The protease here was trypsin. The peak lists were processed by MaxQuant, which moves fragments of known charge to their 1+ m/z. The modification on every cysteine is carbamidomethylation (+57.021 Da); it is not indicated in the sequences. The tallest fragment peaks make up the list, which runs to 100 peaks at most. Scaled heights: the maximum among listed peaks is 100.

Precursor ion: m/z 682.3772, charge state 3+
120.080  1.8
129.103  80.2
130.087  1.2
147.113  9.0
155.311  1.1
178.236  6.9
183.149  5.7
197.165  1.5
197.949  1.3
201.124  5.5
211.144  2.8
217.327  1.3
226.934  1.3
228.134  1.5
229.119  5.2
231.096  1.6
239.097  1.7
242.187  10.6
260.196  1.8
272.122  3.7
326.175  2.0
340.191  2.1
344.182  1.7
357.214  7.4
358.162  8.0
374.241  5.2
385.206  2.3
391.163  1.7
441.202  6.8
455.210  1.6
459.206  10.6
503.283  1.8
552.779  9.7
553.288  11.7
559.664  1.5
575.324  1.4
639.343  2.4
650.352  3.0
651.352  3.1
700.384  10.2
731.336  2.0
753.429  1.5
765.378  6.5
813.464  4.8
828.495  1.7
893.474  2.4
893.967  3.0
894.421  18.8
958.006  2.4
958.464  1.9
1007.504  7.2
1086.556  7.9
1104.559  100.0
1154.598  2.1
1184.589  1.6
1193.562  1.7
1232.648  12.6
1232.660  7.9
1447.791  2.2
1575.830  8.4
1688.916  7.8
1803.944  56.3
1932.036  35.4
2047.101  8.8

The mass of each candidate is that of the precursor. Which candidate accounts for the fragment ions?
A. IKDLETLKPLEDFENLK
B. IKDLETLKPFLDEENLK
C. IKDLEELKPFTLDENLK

A = IKDLETLKPLEDFENLK. How many b and y ions match? 20 for A, 17 for B and 11 for C.

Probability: 0.99
Labelled peaks: 147.113 is y1, 260.196 is y2, 374.241 is y3, 503.283 is y4, 650.352 is y5, 765.378 is y6, 894.421 is y7, 1007.504 is y8, 1104.559 is y9, 552.779 is y9++, 1232.648 is y10, 1575.830 is y13, 1688.916 is y14, 1803.944 is y15, 1932.036 is y16, 242.187 is b2, 357.214 is b3, 700.384 is b6, 813.464 is b7, 893.474 is b15++, 129.103 is y1-H2O, 130.087 is y1-NH3, 1086.556 is y9-H2O, 893.967 is y15-NH3++, 958.006 is y16-NH3++, 340.191 is b3-NH3, 183.149 is int PL-CO, 201.124 is int DL-CO, 211.144 is int PL, 228.134 is int NL, 229.119 is int DL, 231.096 is int ET, 344.182 is int LET, 358.162 is int DLE, 391.163 is int FEN, 459.206 is int DLET, 120.080 is imm. F